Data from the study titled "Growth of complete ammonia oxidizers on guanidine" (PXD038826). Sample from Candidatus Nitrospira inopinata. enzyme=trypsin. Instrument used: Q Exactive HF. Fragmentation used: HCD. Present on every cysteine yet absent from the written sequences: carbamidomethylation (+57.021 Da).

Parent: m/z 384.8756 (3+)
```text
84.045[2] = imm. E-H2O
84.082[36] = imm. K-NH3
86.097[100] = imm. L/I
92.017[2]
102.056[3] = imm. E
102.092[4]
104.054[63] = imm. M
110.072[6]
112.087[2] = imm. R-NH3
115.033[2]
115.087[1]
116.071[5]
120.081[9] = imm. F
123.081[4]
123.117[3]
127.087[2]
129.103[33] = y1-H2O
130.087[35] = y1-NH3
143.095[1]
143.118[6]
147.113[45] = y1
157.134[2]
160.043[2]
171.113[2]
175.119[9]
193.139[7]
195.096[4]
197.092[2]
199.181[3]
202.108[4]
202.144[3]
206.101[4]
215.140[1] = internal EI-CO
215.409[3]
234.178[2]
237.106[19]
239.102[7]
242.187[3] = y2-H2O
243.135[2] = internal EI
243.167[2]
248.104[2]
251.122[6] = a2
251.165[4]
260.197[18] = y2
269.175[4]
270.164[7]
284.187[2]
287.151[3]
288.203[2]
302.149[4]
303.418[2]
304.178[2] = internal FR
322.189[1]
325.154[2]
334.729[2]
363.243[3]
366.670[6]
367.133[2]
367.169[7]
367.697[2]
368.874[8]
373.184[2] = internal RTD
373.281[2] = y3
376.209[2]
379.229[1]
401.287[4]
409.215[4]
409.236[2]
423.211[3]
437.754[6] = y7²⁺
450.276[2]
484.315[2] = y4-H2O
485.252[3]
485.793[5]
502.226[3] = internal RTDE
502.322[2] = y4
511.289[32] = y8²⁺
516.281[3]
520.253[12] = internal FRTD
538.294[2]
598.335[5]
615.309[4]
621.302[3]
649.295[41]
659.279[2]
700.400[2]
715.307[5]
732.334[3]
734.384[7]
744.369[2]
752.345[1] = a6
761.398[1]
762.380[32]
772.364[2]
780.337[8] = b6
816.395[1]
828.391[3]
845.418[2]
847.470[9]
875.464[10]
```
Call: MFRTDEIIK (near certain, 99%)
Modifications: none
Chemical formula: C51H85N13O15S
Theoretical neutral mass: 1151.6009 Da
Share of listed intensity explained: 56%
Bond coverage: 6 of 8
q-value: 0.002
Protein: Ammonia monooxygenase, subunit A (amoA, A0A0S4KUL9)
Organism: Candidatus Nitrospira
Order not shown by the fragments: R3-D5